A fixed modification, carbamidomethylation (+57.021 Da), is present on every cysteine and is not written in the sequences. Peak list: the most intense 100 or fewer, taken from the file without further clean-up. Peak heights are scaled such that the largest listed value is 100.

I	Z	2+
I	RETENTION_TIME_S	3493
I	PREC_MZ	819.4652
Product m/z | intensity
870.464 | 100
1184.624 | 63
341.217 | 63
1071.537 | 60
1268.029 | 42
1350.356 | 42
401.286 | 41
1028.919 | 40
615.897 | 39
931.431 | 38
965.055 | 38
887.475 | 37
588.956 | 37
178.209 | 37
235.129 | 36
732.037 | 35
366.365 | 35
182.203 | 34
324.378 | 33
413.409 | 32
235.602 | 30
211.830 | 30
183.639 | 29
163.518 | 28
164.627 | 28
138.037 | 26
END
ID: VLQLLNSPDAADILR (90%)
Mods: none | Elemental formula: C72H124N20O23 | Error: +0.6 ppm | Intensity explained: 31% | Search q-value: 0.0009 | Source protein: Magnesium transporter MgtE (mgtE, A0R5Q0) | Species: Mycolicibacterium smegmatis | Precursor neutral mass: 1636.916 Da | Order not shown by the fragments: V1-Q3, N6-S7, P8-D12, I13-R15
Ion assignments: 870.464 y8 | 1184.624 y11 | 341.217 b3 | 1071.537 y10 | 401.286 y3

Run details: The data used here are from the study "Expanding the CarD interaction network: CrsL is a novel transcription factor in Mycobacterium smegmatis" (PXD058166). Organism(s): Mycolicibacterium smegmatis. Conditions of this sample: material: cells; genotype: CarD-FLAG; treatment: anhydrotetracycline induction; dose: 1 ng/mL anhydrotetracycline; time: stationary phase (24 h); medium: Middlebrook 7H9 with 0.2% glycerol and 0.05% Tween 80; extract: anti-FLAG immunoprecipitation eluate. Enzyme used for proteolysis: trypsin. MS2 spectra: HCD, acquired on Orbitrap Fusion Lumos.